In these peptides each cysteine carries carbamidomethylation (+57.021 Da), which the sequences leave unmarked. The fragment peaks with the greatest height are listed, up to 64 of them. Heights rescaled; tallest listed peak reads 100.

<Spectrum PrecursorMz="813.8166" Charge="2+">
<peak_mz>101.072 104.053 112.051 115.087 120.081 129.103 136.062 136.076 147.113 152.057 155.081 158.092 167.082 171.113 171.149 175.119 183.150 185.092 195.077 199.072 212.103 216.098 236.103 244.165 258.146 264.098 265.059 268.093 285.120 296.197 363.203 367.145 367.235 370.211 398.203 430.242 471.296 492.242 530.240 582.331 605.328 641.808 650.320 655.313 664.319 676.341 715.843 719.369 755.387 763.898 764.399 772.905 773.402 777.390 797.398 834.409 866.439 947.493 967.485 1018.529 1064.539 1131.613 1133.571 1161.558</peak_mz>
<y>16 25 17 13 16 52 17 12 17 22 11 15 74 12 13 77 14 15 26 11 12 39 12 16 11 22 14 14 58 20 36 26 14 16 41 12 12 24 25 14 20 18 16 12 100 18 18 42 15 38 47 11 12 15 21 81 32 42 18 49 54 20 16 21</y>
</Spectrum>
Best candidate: MS(ph)PS(ph)PTFNLESTR [0.99]
Modifications: phosphorylation on S2 and phosphorylation on S4
Formula: C62H101N17O28P2S
Calculated monoisotopic mass: 1625.6198 Da
Mass error: -0.7 ppm
Matched intensity: 22%
Cleavages seen: 8 of 12
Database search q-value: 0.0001
Source protein: RNA polymerase II holoenzyme cyclin-like subunit (NCU11252, A7UW89)
Location: 358-370
Peak labels: imm. M = 104.053; imm. F = 120.081; y1-NH3 = 158.092; y1 = 175.119; y3 = 363.203; y4 = 492.242; y5 = 605.328; y6 = 719.369; y7 = 866.439; y8 = 967.485; y9 = 1064.539

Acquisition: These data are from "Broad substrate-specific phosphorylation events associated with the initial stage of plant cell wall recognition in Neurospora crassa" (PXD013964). The sample derives from Neurospora crassa. Sample details: strain: FGSC 2489; genotype: wild type; medium: Vogel's salts, pre-grown on 2% sucrose; treatment: glucomannodextrins; dose: 2 mM; time: 2 minute; extract: IMAC phosphopeptide enrichment. Digestion: trypsin. The instrument was Q Exactive.